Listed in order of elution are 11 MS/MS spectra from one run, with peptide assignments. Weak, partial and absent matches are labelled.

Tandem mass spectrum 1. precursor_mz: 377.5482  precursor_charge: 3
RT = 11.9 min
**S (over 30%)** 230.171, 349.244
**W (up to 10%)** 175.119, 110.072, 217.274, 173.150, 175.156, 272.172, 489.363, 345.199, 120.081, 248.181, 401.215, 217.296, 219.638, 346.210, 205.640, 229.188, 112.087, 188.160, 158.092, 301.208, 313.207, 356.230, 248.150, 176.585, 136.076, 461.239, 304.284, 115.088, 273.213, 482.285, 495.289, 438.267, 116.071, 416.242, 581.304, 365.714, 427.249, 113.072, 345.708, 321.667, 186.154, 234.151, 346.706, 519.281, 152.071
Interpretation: (tmt)-AC(cam)IREPR, fairly confident
Mass error: -0.1 ppm
Protein: Sterile alpha motif domain containing 9 like (Samd9l, A0A8I6AKY8)
Residues: 278-284
Residues the ladder does not order: I3-R4
Assigned peaks: Imm-R-17 (112.087); y1-17 (158.092); y1 (175.119); intact tag (230.171); y2 (272.172); a1 (273.213); b1 (301.208); b4^2+ (365.714); y3 (401.215); b2 (461.239)

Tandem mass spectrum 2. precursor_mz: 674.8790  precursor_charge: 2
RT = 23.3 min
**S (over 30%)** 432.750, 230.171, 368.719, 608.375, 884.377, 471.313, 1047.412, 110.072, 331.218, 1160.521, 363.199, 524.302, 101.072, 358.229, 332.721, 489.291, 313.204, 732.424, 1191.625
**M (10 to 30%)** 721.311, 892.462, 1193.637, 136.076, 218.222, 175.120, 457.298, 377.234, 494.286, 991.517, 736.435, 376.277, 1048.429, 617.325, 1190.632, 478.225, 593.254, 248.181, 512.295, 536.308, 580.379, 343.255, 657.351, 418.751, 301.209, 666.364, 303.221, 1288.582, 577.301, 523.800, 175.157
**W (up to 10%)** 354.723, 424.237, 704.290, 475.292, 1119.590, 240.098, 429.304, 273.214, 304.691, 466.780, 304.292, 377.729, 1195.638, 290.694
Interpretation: (tmt)-QVC(cam)PVC(cam)K(tmt), fairly confident
Mass error: +1.9 ppm
Protein: E3 ubiquitin-protein ligase RNF185 (Rnf185, Q568Y3)
Residues: 74-80
Residues the ladder does not order: P4-V5
Assigned peaks: Imm-Q (101.072); intact tag (230.171); b1 (358.229); y1 (376.277); a2 (429.304); b2 (457.298); y2 (536.308); b3 (617.325); p-17^2+ (666.364); y4 (732.424); y5 (892.462); y6 (991.517)
Looks chimeric with: (tmt)-LQHQQLYYQDDSTR/3 at m/z 675.34, with y1 (175.120); y3 (363.199); b2 (471.313); y4 (478.225); y5 (593.254); b3 (608.375); y6 (721.311); b4 (736.435); y7 (884.377); y9 (1160.521); y10 (1288.582)

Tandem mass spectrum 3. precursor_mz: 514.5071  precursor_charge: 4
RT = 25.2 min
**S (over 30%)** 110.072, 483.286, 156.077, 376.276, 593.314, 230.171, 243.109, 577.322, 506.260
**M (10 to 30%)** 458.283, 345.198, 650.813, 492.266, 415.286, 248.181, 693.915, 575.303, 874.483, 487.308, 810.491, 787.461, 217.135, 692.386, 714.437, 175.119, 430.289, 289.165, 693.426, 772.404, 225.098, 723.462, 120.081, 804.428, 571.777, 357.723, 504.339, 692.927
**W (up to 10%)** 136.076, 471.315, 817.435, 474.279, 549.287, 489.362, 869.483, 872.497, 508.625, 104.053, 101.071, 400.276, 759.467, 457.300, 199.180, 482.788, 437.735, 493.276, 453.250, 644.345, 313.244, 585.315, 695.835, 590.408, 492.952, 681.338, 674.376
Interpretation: (tmt)-NRSSSDHEATAM(ox)M(ox)K(tmt), tentative
Assigned peaks: Imm-M (104.053); Imm-H (110.072); intact tag (230.171); y1 (376.276); b2-17 (483.286); b8^2+ (571.777); b4 (674.376)

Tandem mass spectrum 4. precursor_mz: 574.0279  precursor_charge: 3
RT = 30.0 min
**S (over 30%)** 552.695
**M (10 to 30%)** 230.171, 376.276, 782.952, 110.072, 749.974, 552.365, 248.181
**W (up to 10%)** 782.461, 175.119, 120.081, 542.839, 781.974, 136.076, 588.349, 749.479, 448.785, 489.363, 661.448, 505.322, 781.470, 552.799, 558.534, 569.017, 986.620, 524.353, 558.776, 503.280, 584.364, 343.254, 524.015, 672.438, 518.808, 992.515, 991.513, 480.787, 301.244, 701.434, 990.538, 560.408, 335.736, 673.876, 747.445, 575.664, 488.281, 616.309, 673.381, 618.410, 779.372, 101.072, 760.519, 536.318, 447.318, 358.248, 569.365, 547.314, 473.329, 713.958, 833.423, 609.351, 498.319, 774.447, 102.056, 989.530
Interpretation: (tmt)-M(ox)K(tmt)PEVTALK(tmt), fairly confident
Mass error: +2.6 ppm
Protein: ethanolamine kinase (Etnk1, A6IMX1)
Residues: 352-360
Residues the ladder does not order: P3-E4
Assigned peaks: Imm-E (102.056); intact tag (230.171); y1 (376.276); b4^2+ (480.787); y2 (489.363); p-64^3+ (552.695); y3 (560.408); y4 (661.448); y8^2+ (672.438); y5 (760.519); y7 (986.620)

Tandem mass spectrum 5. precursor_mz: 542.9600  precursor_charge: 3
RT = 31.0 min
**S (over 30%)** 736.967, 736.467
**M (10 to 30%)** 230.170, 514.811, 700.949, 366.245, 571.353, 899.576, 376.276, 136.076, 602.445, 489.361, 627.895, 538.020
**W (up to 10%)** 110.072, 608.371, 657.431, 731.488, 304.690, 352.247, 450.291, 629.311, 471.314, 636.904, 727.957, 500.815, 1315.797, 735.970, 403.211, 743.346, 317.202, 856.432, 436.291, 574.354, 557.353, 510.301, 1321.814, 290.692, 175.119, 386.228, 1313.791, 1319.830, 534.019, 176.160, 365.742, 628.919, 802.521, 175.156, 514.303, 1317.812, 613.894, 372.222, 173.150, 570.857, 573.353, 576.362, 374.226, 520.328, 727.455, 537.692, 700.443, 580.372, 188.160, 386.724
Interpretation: (tmt)-LQHYINPEPMR, fairly confident
Mass error: +1.9 ppm
Protein: GPI-N-acetylgalactosamine transferase PGAP4 (Pgap4, Q5EB73)
Residues: 251-261
Residues the ladder does not order: L1-Q2, P7-E8, P9-M10
Assigned peaks: Imm-H (110.072); Imm-Y (136.076); y1 (175.119); intact tag (230.170); b3^2+ (304.690); b4^2+ (386.228); y3 (403.211); b2 (471.314); a3 (580.372); b3 (608.371); y5 (629.311); y6 (743.346); y7 (856.432)

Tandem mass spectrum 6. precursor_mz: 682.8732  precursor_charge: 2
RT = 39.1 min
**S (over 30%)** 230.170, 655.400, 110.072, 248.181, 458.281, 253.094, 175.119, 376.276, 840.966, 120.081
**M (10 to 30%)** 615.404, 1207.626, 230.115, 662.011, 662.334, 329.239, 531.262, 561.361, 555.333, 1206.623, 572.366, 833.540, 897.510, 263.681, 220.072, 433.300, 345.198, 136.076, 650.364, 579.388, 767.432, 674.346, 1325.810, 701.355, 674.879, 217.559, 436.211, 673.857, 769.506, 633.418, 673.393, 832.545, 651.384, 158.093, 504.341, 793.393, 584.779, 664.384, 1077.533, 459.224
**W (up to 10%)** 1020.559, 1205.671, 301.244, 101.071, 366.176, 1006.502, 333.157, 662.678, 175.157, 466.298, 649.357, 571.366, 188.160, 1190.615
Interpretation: (tmt)-DNLEFSAALR, fairly confident
Mass error: +1.4 ppm
Residues the ladder does not order: N2-E4, F5-A7
Assigned peaks: Imm-F (120.081); y1-17 (158.093); y1 (175.119); intact tag (230.170); b1 (345.198); y6 (664.384); p-18^2+ (673.857); p-17^2+ (674.346); b4 (701.355); b7 (1006.502); y9 (1020.559); b8 (1077.533); b9 (1190.615)

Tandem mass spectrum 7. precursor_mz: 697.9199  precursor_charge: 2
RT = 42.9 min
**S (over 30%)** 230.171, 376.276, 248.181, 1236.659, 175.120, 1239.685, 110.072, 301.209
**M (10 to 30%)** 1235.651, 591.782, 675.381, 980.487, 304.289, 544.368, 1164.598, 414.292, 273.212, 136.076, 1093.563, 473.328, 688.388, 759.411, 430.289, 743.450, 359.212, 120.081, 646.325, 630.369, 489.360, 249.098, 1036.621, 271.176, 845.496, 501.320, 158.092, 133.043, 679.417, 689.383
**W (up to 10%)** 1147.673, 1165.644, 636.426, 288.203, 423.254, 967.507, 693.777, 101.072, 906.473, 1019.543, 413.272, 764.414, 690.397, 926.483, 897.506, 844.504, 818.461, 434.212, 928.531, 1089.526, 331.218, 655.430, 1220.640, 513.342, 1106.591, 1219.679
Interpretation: (tmt)-ESEALFLK(tmt), confident
Mass error: +2.1 ppm
Protein: Protein O-mannosyl-transferase TMTC4 (Tmtc4, F1MAQ6)
Residues: 728-735
Residues the ladder does not order: S2-A4
Assigned peaks: Imm-F (120.081); intact tag (230.171); a1 (331.218); b1 (359.212); y1 (376.276); y2 (489.360); y3 (636.426); b4 (646.325); b5 (759.411); b6 (906.473); b7 (1019.543); y7 (1036.621)

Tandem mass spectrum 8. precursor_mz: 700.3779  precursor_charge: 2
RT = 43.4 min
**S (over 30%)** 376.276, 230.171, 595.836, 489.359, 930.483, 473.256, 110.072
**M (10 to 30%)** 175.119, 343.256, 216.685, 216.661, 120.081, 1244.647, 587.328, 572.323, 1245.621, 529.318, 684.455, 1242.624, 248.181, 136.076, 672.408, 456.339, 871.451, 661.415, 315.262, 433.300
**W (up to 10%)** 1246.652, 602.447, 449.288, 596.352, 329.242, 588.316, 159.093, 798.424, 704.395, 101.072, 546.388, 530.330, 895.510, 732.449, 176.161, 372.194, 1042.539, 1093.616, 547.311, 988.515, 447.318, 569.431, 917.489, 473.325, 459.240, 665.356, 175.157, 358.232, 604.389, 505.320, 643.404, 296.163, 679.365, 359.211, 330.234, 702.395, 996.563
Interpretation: (tmt)-IADFGMC(cam)K(tmt), tentative; (tmt)-LADFGMC(cam)K(tmt), tentative
These differ only by I and L, which have the same mass.
Assigned peaks (top candidate): Imm-F (120.081); intact tag (230.171); a1 (315.262); b1 (343.256); y1 (376.276); b3 (529.318); y5 (871.451)

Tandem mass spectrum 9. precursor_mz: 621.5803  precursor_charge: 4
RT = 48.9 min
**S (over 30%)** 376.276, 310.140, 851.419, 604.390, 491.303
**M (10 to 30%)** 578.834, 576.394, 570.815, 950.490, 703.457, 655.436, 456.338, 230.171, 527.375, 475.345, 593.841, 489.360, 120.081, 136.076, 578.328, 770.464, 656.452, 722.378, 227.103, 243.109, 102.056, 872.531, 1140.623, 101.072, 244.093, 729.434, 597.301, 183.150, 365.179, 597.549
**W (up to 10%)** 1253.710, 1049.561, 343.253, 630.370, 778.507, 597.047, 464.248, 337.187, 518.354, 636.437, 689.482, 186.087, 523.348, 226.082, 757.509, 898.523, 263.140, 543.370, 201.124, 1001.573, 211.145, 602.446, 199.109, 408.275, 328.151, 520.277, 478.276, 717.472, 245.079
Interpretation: (tmt)-MFVDEVVTGQEC(cam)GVVLDK(tmt), fairly confident
Mass error: +2.7 ppm
Protein: Alanine--tRNA ligase, cytoplasmic (Aars1, P50475)
Residues: 514-531
Residues the ladder does not order: M1-D4, T8-V14
Assigned peaks: Imm-Q (101.072); Imm-E (102.056); Imm-F (120.081); intact tag (230.171); y1 (376.276); y2 (491.303); y3 (604.390); y4 (703.457); b4 (722.378); b5 (851.419); b6 (950.490); y7-18 (1001.573); b7 (1049.561)

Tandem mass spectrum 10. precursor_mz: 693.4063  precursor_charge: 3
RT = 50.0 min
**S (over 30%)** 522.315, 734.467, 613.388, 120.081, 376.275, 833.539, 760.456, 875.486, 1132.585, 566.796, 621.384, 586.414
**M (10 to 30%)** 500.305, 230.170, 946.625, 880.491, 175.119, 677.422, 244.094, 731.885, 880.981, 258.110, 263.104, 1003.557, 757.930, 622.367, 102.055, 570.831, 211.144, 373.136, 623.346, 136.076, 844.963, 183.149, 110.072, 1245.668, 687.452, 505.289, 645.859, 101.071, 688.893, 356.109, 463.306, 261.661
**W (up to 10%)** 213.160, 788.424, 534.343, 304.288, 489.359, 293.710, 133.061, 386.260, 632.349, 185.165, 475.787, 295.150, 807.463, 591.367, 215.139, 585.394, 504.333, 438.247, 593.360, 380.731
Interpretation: (tmt)-GVNLFDQELVLVPIHR, confident
Mass error: +4.0 ppm
Protein: Sentrin-specific protease 2 (Senp2, Q9EQE1)
Residues: 459-474
Residues the ladder does not order: G1-V2, Q7-E8, P13-H15
Assigned peaks: Imm-Q (101.071); Imm-E (102.055); Imm-H (110.072); Imm-F (120.081); y1 (175.119); internal PI-28 (183.149); internal LV-28 (185.165); internal PI (211.144); internal LV (213.160); intact tag (230.170); internal DQ (244.094); internal QE (258.110); y4^2+ (261.661); internal FD (263.104); y2-17 (295.150); internal DQE (373.136); b2 (386.260); b3 (500.305); y4-17 (505.289); y4 (522.315); a4 (585.394); y10-18^2+ (593.360); b4 (613.388); y5 (621.384); y6 (734.467); b5 (760.456); y7 (833.539); b6 (875.486); y8 (946.625); b8 (1132.585); b9 (1245.668)

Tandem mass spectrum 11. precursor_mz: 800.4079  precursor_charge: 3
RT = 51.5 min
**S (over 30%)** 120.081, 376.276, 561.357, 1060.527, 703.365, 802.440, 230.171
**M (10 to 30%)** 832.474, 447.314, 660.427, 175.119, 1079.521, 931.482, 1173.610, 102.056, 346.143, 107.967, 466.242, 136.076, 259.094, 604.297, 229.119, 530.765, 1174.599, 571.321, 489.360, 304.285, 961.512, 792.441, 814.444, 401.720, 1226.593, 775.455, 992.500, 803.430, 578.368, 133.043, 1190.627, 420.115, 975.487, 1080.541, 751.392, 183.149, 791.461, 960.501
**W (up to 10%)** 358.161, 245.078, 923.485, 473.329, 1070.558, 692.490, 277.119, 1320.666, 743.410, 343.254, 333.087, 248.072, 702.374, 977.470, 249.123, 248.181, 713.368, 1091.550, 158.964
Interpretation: (tmt)-DMQVVEELFSC(cam)GDVNAK(tmt), confident
Mass error: +4.3 ppm
Residues the ladder does not order: D1-Q3
Assigned peaks: Imm-E (102.056); Imm-F (120.081); Imm-C(cam) (133.043); internal VE (229.119); intact tag (230.171); internal SC(cam) (248.072); internal EE (259.094); internal C(cam)GD (333.087); internal VEE (358.161); y1 (376.276); y2 (447.314); y3 (561.357); b3 (604.297); y4 (660.427); b4 (703.365); y5 (775.455); b5 (802.440); y6 (832.474); b6 (931.482); y7-17 (975.487); y7 (992.500); b7 (1060.527); y8 (1079.521); b8 (1173.610); y9 (1226.593); b9 (1320.666)

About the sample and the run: The sample was obtained from Rattus norvegicus. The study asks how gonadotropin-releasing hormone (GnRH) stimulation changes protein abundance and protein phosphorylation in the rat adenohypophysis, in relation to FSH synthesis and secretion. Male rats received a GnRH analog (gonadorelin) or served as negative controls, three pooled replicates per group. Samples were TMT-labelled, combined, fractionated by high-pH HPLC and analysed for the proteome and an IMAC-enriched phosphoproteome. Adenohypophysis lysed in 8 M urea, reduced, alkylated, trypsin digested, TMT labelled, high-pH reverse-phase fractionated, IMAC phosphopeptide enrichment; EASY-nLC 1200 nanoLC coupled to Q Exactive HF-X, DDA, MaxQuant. Sample details: material: adenohypophysis; multiplexed conditions: negative control and GnRH (gonadorelin) treated. Proteolytic enzyme: trypsin. The spectra were recorded with HCD fragmentation.